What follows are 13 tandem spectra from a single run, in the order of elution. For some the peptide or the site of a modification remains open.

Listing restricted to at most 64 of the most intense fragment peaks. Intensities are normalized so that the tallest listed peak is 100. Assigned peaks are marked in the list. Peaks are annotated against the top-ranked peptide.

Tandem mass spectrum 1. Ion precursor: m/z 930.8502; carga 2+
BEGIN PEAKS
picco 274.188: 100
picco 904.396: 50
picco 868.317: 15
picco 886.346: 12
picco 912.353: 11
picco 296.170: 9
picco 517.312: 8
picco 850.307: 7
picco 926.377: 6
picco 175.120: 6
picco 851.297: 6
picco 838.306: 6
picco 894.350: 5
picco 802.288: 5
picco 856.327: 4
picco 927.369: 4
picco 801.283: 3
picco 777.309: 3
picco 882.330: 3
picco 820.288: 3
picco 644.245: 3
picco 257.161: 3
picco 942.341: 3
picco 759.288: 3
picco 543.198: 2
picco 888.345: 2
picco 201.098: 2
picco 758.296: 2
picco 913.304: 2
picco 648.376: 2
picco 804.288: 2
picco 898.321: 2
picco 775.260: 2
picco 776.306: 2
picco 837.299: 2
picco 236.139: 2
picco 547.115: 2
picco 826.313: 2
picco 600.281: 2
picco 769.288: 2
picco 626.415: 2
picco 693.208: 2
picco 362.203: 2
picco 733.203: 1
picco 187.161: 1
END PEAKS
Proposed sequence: not identified

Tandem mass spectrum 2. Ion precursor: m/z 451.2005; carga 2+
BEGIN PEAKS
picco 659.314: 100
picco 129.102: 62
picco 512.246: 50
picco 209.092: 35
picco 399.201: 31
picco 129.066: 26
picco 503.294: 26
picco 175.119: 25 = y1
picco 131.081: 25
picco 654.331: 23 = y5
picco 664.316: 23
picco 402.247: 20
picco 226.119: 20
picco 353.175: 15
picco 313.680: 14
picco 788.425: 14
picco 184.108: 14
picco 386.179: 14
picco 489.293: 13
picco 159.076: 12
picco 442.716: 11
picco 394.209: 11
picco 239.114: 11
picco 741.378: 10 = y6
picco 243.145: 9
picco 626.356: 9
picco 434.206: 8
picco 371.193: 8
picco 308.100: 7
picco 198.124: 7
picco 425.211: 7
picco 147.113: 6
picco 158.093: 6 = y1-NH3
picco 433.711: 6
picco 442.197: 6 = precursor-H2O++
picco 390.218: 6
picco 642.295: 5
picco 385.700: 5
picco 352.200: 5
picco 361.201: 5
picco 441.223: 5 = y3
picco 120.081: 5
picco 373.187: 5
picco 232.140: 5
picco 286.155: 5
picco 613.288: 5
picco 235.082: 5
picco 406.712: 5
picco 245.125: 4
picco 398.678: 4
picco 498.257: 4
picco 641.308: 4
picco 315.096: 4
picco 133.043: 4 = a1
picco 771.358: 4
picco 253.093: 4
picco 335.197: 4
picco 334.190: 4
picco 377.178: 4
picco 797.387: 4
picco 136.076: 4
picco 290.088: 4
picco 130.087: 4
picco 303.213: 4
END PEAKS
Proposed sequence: C[Carbamidomethyl]SVNEHR
Estimated confidence: 60%

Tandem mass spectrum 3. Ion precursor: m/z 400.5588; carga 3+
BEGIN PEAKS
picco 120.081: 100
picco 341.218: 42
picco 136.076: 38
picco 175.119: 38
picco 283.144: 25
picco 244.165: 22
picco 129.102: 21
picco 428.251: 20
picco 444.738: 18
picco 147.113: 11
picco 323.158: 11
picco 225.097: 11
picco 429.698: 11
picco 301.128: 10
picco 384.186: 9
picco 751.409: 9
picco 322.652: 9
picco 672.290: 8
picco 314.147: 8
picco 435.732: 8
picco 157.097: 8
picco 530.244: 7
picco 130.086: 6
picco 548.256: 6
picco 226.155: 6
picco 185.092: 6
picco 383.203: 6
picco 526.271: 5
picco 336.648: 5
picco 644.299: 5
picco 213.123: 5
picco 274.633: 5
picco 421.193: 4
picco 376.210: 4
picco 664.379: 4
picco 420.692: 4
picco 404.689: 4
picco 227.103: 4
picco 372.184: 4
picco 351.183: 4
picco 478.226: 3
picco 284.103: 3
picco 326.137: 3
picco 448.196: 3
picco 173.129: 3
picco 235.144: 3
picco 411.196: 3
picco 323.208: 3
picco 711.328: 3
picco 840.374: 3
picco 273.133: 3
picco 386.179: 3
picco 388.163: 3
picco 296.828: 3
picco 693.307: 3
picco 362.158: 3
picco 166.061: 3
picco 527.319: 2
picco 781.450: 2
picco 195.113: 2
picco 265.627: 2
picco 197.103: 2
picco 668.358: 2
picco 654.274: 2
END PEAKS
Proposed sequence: no confident match
Part of the spectrum fits: FYHSHVSPPK, 3+, precursor 400.20. Ions: y1 147.11, y2 244.17, y3 341.22, y4 428.25, b3 448.20, y5 527.32, y6 664.38, b5 672.29, y7 751.41

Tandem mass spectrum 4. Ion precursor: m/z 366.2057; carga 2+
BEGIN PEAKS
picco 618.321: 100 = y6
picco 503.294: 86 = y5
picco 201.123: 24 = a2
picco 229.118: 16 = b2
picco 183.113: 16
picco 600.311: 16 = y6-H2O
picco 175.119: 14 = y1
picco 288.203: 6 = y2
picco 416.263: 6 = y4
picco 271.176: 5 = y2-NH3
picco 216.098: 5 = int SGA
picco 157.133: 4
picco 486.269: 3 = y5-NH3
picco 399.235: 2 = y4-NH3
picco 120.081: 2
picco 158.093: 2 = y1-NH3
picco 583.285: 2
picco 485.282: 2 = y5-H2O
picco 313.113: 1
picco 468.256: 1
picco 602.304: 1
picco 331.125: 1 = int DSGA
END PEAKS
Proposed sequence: IDSGALR
Estimated confidence: 95%
Precursor mass error: -0.7 ppm
Order taken from the database: G4-A5

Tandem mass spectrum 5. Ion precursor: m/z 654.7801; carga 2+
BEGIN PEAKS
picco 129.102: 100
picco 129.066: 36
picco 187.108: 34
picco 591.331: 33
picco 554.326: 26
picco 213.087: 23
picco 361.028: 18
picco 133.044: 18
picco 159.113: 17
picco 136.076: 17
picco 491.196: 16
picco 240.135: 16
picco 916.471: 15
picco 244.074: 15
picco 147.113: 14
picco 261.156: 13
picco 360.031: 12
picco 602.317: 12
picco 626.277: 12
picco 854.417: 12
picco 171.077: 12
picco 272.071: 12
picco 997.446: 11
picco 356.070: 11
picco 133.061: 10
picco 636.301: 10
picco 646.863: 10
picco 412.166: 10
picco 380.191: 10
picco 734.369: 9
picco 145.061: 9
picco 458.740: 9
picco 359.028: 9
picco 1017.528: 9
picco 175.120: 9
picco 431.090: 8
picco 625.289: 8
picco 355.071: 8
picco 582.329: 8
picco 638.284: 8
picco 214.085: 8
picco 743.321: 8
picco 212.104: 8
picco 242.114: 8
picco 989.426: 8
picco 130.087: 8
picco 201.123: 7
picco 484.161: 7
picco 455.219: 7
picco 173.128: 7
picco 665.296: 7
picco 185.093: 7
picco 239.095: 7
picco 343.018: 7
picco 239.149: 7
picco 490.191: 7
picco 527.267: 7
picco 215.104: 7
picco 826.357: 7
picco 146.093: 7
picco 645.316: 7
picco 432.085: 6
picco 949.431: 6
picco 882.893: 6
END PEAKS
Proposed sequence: unidentified

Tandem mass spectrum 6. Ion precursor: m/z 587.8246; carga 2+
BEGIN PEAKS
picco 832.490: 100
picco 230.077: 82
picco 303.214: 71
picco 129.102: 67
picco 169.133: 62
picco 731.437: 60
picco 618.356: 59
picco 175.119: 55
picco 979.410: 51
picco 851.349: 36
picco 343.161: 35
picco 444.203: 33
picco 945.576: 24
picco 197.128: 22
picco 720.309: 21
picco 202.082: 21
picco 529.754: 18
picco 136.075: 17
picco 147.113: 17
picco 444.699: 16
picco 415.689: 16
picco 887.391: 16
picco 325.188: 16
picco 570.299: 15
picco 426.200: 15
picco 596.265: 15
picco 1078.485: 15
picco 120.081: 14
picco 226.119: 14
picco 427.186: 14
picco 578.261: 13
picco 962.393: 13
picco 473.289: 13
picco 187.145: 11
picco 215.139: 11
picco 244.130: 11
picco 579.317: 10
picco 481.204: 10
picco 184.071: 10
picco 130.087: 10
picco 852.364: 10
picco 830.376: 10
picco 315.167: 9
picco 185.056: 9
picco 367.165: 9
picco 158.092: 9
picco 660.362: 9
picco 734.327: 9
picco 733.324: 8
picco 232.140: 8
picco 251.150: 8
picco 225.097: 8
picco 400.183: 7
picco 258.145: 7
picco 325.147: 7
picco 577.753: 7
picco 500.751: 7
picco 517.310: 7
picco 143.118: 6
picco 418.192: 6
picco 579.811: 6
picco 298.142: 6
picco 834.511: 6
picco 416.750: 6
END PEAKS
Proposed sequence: unknown

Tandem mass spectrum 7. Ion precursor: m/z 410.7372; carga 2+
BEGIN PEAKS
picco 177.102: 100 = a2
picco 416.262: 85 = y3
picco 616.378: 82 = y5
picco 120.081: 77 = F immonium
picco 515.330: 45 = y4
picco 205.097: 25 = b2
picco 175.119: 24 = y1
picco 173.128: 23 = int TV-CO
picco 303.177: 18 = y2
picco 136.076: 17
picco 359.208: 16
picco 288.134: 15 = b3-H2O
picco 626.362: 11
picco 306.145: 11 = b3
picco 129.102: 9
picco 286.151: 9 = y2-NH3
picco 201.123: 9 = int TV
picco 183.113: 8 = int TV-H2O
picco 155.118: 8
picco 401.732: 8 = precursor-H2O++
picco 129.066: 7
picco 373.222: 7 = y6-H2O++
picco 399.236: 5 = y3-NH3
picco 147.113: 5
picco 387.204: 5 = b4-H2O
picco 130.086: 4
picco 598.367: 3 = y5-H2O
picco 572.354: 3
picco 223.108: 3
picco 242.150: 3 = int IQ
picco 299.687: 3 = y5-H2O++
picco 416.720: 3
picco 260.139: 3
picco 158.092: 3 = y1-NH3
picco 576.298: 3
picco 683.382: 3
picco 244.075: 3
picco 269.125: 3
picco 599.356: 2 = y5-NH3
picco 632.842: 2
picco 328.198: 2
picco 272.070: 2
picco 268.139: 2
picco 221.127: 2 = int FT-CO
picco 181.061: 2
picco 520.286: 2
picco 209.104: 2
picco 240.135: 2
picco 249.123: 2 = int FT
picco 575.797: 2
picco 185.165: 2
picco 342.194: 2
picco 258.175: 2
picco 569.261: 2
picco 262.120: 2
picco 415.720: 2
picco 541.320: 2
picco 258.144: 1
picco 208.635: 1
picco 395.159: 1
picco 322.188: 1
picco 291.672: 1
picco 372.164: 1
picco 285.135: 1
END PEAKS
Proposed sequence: GFTVIQR
Estimated confidence: 80%

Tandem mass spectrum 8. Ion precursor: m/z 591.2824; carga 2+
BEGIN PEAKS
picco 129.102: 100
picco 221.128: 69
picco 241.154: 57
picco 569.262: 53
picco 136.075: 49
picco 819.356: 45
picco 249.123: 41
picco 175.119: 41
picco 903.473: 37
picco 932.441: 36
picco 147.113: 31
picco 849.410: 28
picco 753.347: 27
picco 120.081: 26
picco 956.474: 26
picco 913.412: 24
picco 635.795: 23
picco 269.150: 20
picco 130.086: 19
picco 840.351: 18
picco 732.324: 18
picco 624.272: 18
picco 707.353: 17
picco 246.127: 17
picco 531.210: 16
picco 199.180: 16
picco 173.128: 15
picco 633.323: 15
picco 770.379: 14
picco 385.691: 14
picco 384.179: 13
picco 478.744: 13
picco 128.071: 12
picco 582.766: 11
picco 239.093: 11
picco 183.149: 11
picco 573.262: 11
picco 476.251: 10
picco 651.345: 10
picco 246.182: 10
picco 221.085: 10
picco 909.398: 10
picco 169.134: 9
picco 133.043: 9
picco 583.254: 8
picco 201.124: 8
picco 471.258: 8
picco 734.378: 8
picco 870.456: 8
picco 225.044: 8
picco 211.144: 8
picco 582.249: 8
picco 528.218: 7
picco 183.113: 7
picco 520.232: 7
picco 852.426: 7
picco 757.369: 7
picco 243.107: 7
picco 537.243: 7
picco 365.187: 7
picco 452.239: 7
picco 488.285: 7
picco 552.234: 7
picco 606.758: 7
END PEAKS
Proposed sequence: unassigned

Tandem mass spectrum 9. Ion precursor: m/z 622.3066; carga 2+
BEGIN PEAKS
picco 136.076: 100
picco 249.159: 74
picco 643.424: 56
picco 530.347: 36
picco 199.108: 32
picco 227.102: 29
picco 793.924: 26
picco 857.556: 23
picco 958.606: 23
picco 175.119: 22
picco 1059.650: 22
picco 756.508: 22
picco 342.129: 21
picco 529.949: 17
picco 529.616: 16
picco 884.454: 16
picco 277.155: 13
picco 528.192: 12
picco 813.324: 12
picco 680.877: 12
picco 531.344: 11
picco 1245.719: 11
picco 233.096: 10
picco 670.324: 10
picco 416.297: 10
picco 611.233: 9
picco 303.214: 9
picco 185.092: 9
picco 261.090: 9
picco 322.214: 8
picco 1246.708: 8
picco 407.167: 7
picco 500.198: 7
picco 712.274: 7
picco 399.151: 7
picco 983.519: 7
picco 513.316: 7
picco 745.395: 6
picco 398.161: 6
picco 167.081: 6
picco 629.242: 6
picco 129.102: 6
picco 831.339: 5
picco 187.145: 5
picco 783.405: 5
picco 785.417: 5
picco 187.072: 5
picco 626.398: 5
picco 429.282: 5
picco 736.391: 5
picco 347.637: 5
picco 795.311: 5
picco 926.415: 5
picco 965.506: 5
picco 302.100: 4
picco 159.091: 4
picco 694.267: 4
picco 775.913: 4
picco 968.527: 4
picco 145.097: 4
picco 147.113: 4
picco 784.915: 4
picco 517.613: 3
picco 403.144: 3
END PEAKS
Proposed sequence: no confident match
Part of the spectrum fits: LYPEDGETTTILNIKR, 3+, precursor 621.67. Ions: y1 175.12, b2 277.16, y2 303.21, y3 416.30, y5 643.42, y6 756.51, y7 857.56, y8 958.61, y9 1059.65, y11 1245.72

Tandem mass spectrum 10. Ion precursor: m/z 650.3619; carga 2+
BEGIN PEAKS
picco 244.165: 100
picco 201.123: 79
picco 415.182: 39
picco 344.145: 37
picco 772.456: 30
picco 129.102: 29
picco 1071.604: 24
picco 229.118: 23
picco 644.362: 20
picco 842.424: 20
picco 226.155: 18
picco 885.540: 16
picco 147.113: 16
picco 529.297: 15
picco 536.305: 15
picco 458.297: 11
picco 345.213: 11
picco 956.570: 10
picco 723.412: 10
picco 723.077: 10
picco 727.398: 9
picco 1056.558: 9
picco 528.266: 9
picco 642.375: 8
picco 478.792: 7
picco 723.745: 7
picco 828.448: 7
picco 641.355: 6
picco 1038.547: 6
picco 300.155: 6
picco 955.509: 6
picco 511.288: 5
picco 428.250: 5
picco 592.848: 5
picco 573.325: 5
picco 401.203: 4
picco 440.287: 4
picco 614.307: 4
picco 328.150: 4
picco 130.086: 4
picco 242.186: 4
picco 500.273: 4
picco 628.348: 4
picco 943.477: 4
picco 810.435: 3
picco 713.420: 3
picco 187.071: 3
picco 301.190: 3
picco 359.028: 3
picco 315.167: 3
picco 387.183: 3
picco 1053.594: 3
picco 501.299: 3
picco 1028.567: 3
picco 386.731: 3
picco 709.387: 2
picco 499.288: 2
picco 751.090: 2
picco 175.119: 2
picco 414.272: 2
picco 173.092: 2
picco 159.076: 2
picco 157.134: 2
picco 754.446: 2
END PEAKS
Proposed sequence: none found

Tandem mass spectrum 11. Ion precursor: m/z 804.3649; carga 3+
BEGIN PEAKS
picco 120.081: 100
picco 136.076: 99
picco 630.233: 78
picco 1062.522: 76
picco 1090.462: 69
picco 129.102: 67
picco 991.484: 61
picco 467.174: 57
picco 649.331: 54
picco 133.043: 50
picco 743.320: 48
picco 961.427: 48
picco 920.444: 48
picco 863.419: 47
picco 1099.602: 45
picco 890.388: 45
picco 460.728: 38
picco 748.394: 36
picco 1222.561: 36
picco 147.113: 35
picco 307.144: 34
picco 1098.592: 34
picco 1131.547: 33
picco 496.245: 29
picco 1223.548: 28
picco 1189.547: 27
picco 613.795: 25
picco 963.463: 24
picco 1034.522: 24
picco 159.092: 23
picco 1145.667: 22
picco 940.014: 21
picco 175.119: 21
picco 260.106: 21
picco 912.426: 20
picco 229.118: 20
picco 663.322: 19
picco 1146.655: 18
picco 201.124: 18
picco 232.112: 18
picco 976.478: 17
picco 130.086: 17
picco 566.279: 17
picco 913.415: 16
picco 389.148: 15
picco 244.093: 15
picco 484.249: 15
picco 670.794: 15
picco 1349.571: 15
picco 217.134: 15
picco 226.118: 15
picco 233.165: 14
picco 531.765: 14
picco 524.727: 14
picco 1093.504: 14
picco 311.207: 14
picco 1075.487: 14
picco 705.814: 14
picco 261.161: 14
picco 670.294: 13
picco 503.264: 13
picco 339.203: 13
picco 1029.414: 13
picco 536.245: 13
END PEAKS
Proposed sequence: no reliable match

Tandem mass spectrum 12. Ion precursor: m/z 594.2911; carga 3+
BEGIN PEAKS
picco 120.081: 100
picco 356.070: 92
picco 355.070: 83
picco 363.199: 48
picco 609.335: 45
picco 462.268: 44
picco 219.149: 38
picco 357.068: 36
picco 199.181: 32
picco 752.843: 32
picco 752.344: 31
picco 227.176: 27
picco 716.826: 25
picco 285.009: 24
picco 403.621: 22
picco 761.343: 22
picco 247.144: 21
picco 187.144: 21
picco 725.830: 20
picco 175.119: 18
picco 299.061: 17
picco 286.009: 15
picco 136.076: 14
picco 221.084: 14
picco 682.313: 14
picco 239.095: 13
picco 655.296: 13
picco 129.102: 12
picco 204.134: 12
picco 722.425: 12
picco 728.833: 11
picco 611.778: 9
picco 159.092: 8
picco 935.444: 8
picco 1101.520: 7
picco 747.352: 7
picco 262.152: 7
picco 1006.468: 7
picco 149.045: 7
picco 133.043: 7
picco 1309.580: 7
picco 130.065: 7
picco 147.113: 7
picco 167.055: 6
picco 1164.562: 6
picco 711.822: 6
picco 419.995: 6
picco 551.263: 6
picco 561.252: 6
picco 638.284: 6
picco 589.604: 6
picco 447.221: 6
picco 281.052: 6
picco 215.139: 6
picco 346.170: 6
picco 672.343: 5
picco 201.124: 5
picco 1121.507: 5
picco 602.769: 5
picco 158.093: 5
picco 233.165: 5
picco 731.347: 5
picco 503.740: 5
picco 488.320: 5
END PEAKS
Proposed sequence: unknown

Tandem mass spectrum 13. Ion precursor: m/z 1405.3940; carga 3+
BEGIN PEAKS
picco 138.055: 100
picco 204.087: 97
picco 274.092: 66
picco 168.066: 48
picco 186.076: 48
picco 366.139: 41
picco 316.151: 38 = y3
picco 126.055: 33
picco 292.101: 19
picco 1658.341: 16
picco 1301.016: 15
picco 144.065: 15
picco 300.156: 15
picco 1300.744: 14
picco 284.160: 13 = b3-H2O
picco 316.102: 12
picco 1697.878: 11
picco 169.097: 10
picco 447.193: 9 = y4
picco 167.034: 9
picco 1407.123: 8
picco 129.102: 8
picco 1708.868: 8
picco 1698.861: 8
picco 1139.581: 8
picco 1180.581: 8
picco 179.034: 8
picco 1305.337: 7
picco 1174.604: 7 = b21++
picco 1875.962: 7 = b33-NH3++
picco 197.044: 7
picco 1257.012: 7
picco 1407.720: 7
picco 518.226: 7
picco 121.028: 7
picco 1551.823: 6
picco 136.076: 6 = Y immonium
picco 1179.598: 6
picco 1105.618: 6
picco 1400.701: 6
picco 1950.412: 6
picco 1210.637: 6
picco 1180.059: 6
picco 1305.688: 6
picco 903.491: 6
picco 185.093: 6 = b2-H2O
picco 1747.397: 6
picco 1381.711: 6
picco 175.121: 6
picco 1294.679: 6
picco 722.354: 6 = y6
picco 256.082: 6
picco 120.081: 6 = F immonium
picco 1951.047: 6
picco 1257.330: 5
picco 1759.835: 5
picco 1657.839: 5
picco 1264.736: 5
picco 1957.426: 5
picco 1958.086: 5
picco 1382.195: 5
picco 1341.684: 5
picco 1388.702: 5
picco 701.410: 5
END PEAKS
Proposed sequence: TTVLGLYGHYIRPQVGNYLSDAIDNIKVYLDKFMPAE
Estimated confidence: 60%

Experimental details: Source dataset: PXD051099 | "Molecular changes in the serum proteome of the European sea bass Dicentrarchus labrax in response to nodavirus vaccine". Taxon: Dicentrarchus labrax. For digestion, trypsin was used. Instrument for these spectra: Orbitrap Exploris 480.